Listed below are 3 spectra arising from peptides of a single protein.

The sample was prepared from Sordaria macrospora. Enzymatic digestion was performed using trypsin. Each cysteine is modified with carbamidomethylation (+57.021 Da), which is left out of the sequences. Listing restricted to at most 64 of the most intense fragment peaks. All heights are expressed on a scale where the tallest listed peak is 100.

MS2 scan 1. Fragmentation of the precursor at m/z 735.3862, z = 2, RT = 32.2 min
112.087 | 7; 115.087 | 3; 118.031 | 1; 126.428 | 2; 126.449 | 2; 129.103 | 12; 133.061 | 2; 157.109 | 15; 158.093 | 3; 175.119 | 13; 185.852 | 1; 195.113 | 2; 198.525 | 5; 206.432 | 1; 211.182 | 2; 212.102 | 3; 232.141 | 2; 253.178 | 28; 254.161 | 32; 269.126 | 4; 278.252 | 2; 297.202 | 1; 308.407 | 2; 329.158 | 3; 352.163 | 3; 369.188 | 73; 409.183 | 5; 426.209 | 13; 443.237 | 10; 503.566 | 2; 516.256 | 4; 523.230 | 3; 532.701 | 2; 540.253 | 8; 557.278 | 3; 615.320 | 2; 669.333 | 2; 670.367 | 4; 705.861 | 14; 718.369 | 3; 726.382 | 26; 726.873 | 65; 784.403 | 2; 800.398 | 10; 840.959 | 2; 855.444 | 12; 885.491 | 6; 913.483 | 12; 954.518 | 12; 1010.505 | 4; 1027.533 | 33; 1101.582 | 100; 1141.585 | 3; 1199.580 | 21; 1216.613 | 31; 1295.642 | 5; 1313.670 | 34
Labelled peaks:
175.119 → y1 +R
232.141 → y2 +G
443.237 → y4 +PN
557.278 → y5 +N
670.367 → y6 +I
784.403 → y7 +N
855.444 → y8 +A
954.518 → y9 +V
1101.582 → y10 +F
1216.613 → y11 +D
1313.670 → y12 +P
254.161 → b2 +RP
369.188 → b3 +D
516.256 → b4 +F
615.320 → b5 +V
800.398 → b7 +AN
913.483 → b8 +I
1027.533 → b9 +N
1295.642 → b12 +PNG
157.109 → y1-H2O
158.093 → y1-NH3
329.158 → y3-NH3
426.209 → y4-NH3
540.253 → y5-NH3
1199.580 → y11-NH3
352.163 → b3-NH3
669.333 → b6-NH3
1010.505 → b9-NH3
885.491 → a8
726.382 → prec-H2O++
726.873 → prec-NH3++
212.102 → internal NP
269.126 → internal PNG
112.087 → imm. R-NH3
Sequence: RPDFVANINPNGR (0.99)

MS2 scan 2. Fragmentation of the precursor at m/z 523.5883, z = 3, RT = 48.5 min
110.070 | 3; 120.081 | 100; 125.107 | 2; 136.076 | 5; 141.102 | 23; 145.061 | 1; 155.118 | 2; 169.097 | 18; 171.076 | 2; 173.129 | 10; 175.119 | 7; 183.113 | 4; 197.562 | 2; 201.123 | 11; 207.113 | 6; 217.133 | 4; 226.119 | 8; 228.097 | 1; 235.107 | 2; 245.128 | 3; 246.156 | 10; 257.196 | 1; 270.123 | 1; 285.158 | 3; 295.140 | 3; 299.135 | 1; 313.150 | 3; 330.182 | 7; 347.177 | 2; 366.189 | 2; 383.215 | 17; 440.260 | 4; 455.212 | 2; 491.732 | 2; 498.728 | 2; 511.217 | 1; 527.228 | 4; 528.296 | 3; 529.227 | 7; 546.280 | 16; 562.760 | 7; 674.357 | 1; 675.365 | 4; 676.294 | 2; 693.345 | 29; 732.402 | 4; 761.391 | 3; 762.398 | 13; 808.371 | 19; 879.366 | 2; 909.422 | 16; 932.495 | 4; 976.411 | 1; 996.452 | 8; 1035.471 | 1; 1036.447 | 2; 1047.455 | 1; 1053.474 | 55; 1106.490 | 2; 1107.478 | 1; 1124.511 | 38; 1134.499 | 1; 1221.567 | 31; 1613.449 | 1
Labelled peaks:
175.119 → y1 +R
246.156 → y2 +A
383.215 → y3 +H
546.280 → y4 +Y
693.345 → y5 +F
347.177 → y5++
808.371 → y6 +D
909.422 → y7 +T
455.212 → y7++
996.452 → y8 +S
498.728 → y8++
1053.474 → y9 +G
1124.511 → y10 +A
562.760 → y10++
1221.567 → y11 +P
201.123 → b2 +LS
366.189 → y3-NH3
1035.471 → y9-H2O
1036.447 → y9-NH3
1107.478 → y10-NH3
183.113 → b2-H2O
330.182 → b3-H2O
173.129 → a2
141.102 → internal PA-CO
145.061 → internal GS
169.097 → internal PA
207.113 → internal SF-CO
217.133 → internal FP-CO
226.119 → internal PAG
235.107 → internal SF
245.128 → internal FP
313.150 → internal PAGS
529.227 → internal PAGSTD
110.070 → imm. H
120.081 → imm. F
136.076 → imm. Y
Sequence: LSFPAGSTDFYHAR (0.99)

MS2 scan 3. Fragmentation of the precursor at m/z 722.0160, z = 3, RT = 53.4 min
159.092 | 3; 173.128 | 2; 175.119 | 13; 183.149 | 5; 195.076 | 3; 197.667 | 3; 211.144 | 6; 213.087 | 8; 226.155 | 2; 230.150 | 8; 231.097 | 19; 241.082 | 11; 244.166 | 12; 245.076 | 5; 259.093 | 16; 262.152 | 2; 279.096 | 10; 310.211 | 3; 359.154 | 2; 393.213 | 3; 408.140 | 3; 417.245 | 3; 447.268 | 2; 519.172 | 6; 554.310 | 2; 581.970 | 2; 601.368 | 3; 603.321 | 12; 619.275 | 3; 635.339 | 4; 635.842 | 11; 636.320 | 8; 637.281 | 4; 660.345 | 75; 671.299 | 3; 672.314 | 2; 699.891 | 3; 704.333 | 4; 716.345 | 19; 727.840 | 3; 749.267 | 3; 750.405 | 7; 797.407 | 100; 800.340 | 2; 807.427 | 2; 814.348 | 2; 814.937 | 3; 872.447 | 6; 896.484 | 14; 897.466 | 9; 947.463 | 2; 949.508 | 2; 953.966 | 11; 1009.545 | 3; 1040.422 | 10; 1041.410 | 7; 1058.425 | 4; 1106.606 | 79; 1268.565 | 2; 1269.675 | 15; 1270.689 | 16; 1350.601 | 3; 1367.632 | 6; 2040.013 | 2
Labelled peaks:
175.119 → y1 +R
417.245 → y3 +LE
603.321 → y4 +W
660.345 → y5 +G
797.407 → y6 +H
896.484 → y7 +V
1009.545 → y8 +L
1106.606 → y9 +P
1269.675 → y10 +Y
635.339 → y10++
259.093 → b2 +EE
1058.425 → b8
1268.565 → b10 +PL
1367.632 → b11 +V
241.082 → b2-H2O
519.172 → b4-H2O
749.267 → b6-H2O
1040.422 → b8-H2O
1041.410 → b8-NH3
1350.601 → b11-NH3
231.097 → a2
716.345 → prec-NH3+++
183.149 → internal PL-CO
211.144 → internal PL
230.150 → internal TK
245.076 → internal DE
279.096 → internal YD
310.211 → internal PLV
393.213 → internal TKY
408.140 → internal EYD
447.268 → internal PLVH
159.092 → imm. W
Sequence: EEYDETKYPLVHGWLER (0.99)

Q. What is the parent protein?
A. Glutathione S-transferase (SMACR_09020, A0A8S9A3J5).

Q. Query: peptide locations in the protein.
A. RPDFVANINPNGR (47-59), LSFPAGSTDFYHAR (92-105), EEYDETKYPLVHGWLER (195-211).

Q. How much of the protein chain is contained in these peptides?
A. 18% coverage, from 44 of 240 residues.